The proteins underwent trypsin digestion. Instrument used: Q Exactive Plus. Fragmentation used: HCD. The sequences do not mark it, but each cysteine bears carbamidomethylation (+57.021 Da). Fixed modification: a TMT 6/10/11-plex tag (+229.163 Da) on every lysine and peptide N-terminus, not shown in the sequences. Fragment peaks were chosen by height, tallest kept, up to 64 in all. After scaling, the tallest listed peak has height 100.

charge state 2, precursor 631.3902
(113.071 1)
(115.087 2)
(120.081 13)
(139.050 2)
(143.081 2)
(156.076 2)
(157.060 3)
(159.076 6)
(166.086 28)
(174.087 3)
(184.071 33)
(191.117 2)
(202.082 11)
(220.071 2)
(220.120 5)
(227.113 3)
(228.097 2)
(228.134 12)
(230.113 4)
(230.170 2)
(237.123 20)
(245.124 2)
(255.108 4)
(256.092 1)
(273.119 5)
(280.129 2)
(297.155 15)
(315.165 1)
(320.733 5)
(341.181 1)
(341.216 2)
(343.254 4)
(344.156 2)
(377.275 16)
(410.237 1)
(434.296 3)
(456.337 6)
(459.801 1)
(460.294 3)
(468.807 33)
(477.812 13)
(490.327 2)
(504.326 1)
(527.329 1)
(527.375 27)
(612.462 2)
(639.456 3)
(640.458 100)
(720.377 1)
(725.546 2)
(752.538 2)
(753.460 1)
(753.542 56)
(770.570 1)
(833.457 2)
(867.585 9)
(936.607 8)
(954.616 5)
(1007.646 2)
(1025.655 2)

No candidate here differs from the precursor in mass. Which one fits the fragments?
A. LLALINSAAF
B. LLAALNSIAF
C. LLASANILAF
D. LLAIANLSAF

A, which is LLALINSAAF. Per candidate, the matched b and y ions number 10 for A, 6 for B, 6 for C and 7 for D.

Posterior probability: 99%
Peak labels:
- 115.09: int(AA-CO)
- 120.08: immonium F
- 143.08: int(AA)
- 159.08: int(SA)
- 166.09: y1
- 174.09: int(NS-CO)
- 184.07: int(NS-H2O)
- 202.08: int(NS)
- 228.13: int(IN)
- 230.11: int(SAA)
- 230.17: whole tag
- 237.12: y2
- 255.11: int(NSA-H2O)
- 273.12: int(NSA)
- 297.16: int(INS-H2O)
- 315.17: int(INS)
- 341.22: int(LIN)
- 343.25: b1
- 344.16: int(NSAA)
- 456.34: b2
- 527.38: b3
- 612.46: a4
- 640.46: b4
- 725.55: a5
- 753.54: b5
- 867.59: b6
- 936.61: b7-H2O
- 954.62: b7
- 1007.65: b8-H2O
- 1025.66: b8